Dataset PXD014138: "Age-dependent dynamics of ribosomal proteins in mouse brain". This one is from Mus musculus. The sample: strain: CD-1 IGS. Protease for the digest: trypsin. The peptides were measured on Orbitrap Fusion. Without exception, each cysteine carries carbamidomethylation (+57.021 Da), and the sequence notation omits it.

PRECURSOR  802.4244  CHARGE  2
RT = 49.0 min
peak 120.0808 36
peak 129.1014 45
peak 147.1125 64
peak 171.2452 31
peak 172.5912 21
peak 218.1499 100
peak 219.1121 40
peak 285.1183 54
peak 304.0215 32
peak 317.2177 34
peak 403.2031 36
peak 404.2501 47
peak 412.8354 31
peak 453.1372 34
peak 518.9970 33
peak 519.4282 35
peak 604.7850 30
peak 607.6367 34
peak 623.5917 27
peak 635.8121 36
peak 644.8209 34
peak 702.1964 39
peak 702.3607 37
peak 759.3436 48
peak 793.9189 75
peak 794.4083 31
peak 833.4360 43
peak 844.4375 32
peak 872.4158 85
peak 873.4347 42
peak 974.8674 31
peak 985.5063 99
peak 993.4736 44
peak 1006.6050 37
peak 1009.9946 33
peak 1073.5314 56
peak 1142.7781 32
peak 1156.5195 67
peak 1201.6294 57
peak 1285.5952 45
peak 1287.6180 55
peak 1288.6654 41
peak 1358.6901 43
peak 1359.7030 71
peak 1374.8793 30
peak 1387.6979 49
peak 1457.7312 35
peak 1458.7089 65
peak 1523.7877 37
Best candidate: (fo)-RGNNTTSLLSQSVAK
Certainty: long shot, 25%
Alternatives: RGNNT(fo)TSLLSQSVAK (long shot, 15%); RGNNTT(fo)SLLSQSVAK (long shot, 15%); RGNNTTS(fo)LLSQSVAK (long shot, 15%)
Same sequence; the site is what is uncertain.
Neutral mass: 1602.834 Da
Marked peaks under the best match: {"129.1014": "y(1)-H2O", "147.1125": "y(1)", "218.1499": "y(2)", "317.2177": "y(3)", "404.2501": "y(4)", "759.3436": "b(7)", "872.4158": "b(8)", "985.5063": "b(9)", "1287.6180": "b(12)", "1457.7312": "b(14)"}